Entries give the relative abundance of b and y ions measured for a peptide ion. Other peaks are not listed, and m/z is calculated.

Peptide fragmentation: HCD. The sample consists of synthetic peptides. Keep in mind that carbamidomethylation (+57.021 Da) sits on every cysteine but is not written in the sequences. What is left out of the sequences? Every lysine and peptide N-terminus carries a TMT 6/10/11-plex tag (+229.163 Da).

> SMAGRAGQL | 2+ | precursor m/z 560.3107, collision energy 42
132.10 [0.25] y1
260.16 [0.11] y2
317.20 [0.61] b1
366.70 [0.51] b5 2+
388.22 [0.12] y4
402.22 [0.07] b6 2+
430.73 [0.21] b7 2+
448.24 [0.74] b2
494.76 [0.30] b8 2+
519.28 [1.00] b3
576.30 [0.60] b4
601.34 [0.14] y6
672.38 [0.37] y7
803.42 [0.49] y8
860.46 [0.12] b7

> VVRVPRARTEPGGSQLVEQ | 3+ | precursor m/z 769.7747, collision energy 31
147.08 [1.00] y1
276.12 [0.33] y2
329.24 [0.07] b1
375.19 [0.07] y3
428.31 [0.03] b2
468.82 [0.13] b6 2+
582.39 [0.13] b8 2+
632.91 [0.03] b9 2+
697.43 [0.30] b10 2+
774.47 [0.03] b12 2+
802.98 [0.07] b13 2+
846.50 [0.07] b14 2+
910.53 [0.30] b15 2+
914.46 [0.17] y9
967.07 [0.43] b16 2+
1016.60 [0.33] b17 2+
1081.12 [0.30] b18 2+

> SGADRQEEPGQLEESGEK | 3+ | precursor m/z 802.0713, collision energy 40
317.20 [0.19] b1
325.19 [0.01] y4 2+
358.70 [0.26] b5 2+
374.22 [0.11] b2
376.28 [0.80] y1
422.73 [0.07] b6 2+
445.26 [0.21] b3
487.25 [0.43] b7 2+
505.32 [0.20] y2
551.77 [0.60] b8 2+
560.29 [0.86] b4
562.34 [0.58] y3
600.30 [0.10] b9 2+
628.81 [0.19] b10 2+
649.37 [1.00] y4
651.84 [0.07] y10 2+
692.84 [0.76] b11 2+
716.39 [0.14] b5
749.38 [0.20] b12 2+
778.41 [0.70] y5
813.90 [0.40] b13 2+
844.45 [0.04] b6
878.42 [0.22] b14 2+
907.46 [0.62] y6
921.94 [0.06] b15 2+
922.96 [0.25] y14 2+
950.45 [0.07] b16 2+
973.49 [0.22] b7
1014.97 [0.09] b17 2+
1016.00 [0.05] y16 2+
1020.54 [0.38] y7
1044.51 [0.09] y17 2+
1102.53 [0.42] b8
1148.60 [0.08] y8
1205.62 [0.14] y9
1256.61 [0.13] b10
1302.67 [0.46] y10
1384.67 [0.15] b11
1431.72 [0.04] y11
1497.75 [0.02] b12
1626.79 [0.05] b13
1688.82 [0.05] y13

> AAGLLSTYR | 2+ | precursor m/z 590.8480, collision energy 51
175.12 [0.67] y1
301.21 [0.33] b1
338.18 [0.07] y2
372.24 [0.26] b2
429.27 [1.00] b3
439.23 [0.03] y3
526.26 [0.05] y4
542.35 [0.70] b4
639.35 [0.02] y5
655.43 [0.11] b5
742.47 [0.03] b6

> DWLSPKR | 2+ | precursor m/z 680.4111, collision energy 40
175.12 [0.51] y1
345.20 [1.00] b1
358.73 [0.05] y4 2+
415.28 [0.05] y5 2+
508.32 [0.86] y6 2+
531.28 [0.48] b2
532.38 [0.03] y2
593.36 [0.11] b6 2+
629.43 [0.22] y3
644.36 [0.42] b3
716.46 [0.24] y4
731.39 [0.42] b4
829.55 [0.20] y5
1015.62 [0.82] y6

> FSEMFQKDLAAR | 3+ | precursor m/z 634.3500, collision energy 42
175.12 [0.94] y1
246.16 [0.11] y2
317.19 [0.13] y3
377.24 [0.25] b1
430.28 [1.00] y4
451.78 [0.01] y6 2+
464.27 [0.14] b2
515.81 [0.02] y7 2+
545.30 [0.09] y5
589.35 [0.03] y8 2+
593.31 [0.41] b3
654.87 [0.05] y9 2+
678.87 [0.03] b7 2+
719.39 [0.02] y10 2+
724.35 [0.22] b4
736.39 [0.30] b8 2+
762.91 [0.05] y11 2+
792.93 [0.05] b9 2+
828.45 [0.03] b10 2+
863.97 [0.06] b11 2+
871.42 [0.08] b5
902.56 [0.02] y6
999.48 [0.05] b6
1030.62 [0.02] y7
1177.69 [0.01] y8
1308.73 [0.01] y9

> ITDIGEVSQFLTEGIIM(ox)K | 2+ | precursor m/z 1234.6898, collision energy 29
343.25 [0.33] b1
376.28 [0.34] y1
444.30 [0.12] b2
523.31 [0.24] y2
559.33 [1.00] b3
636.40 [0.29] y3
672.41 [0.50] b4
729.43 [0.14] b5
806.50 [0.39] y5
858.48 [0.51] b6
935.54 [0.16] y6
957.55 [0.69] b7
1036.59 [0.33] y7
1044.58 [0.28] b8
1149.68 [0.24] y8
1172.64 [0.33] b9
1296.74 [0.27] y9
1319.70 [0.39] b10
1424.80 [0.18] y10
1432.79 [0.25] b11
1511.83 [0.42] y11
1533.84 [0.14] b12
1610.90 [0.13] y12
1662.88 [0.24] b13
1719.90 [0.09] b14
1796.97 [0.23] y14
1832.98 [0.18] b15
1910.05 [0.14] y15
1946.07 [0.14] b16

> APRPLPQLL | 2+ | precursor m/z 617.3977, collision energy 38
132.10 [0.06] y1
245.19 [0.16] y2
301.21 [0.47] b1
326.21 [0.02] b4 2+
373.24 [0.02] y3
382.75 [0.20] b5 2+
398.26 [0.01] b2
431.28 [0.16] b6 2+
470.30 [0.32] y4
495.31 [1.00] b7 2+
551.85 [0.44] b8 2+
554.36 [0.09] b3
583.38 [0.01] y5
651.41 [0.01] b4
680.43 [0.05] y6
764.50 [0.10] b5
861.55 [0.01] b6
933.59 [0.31] y8
989.61 [0.12] b7
1102.69 [0.01] b8

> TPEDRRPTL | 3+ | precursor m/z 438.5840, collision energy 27
132.10 [0.05] y1
321.71 [0.56] y5 2+
330.20 [0.04] y3
331.22 [0.10] b1
379.22 [1.00] y6 2+
414.72 [0.02] b5 2+
486.30 [0.02] y4
492.27 [0.03] y8 2+
492.77 [0.06] b6 2+
557.31 [0.37] b3
672.34 [0.16] b4